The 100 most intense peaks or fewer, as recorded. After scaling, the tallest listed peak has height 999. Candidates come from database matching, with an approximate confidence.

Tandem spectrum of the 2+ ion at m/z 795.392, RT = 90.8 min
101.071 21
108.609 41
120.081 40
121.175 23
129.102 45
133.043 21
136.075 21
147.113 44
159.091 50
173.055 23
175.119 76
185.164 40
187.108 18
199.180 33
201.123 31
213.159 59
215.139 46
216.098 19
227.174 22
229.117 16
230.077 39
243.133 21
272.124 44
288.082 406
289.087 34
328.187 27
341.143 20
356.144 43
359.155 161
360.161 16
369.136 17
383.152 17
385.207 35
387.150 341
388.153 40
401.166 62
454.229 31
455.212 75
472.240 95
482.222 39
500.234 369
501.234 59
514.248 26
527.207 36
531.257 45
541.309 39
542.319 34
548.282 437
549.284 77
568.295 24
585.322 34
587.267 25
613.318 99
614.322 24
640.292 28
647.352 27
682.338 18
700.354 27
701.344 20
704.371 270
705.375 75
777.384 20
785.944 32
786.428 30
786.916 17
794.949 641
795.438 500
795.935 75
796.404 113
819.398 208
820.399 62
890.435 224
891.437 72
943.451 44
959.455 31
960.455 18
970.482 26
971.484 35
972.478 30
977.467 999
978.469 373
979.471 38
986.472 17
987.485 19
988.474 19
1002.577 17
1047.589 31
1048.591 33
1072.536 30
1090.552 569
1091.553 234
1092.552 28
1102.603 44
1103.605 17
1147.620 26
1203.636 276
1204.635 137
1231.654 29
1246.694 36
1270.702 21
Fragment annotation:
immonium F 120.081
b2+ 173.055
y1+ 175.119
VL-CO internal 185.164
LI-CO internal 199.180
IS internal 201.123
VL internal 213.159
LI internal 227.174
GDV internal 272.124
b3+ 288.082
b3+ iso1 289.087
DVL internal 328.187
a4+ 359.155
a4+ iso1 360.161
b4-H2O+ 369.136
GDVL internal 385.207
b4+ 387.150
b4+ iso1 388.153
a5+ 472.240
b5-H2O+ 482.222
b5+ 500.234
b5+ iso1 501.234
y4-NH3+ 531.257
y4+ 548.282
y4+ iso1 549.284
a6+ 585.322
b6+ 613.318
b6+ iso1 614.322
y5+ 647.352
b7-H2O+ 682.338
b7+ 700.354
y6+ 704.371
y6+ iso1 705.375
y7+ 819.398
y7+ iso1 820.399
y8+ 890.435
y8+ iso1 891.437
y9-H2O+ 959.455
y9-H2O+ iso1 960.455
y9+ 977.467
y9+ iso1 978.469
y9+ iso2 979.471
y10-H2O+ 1072.536
y10+ 1090.552
y10+ iso1 1091.553
y10+ iso2 1092.552
y11+ 1203.636
y11+ iso1 1204.635
Candidates, best first:
1. DGDVLISADGVPFER 0.99
Modifications: none
Theoretical neutral mass: 1588.7733 Da
Cleavages seen: 11 of 14
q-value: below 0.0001
Neutral mass: 1588.769 Da

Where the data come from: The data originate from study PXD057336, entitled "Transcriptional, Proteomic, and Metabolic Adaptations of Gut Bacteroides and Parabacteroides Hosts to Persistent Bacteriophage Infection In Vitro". The proteins underwent trypsin digestion. Spectra from Orbitrap Exploris 480, fragmentation method HCD.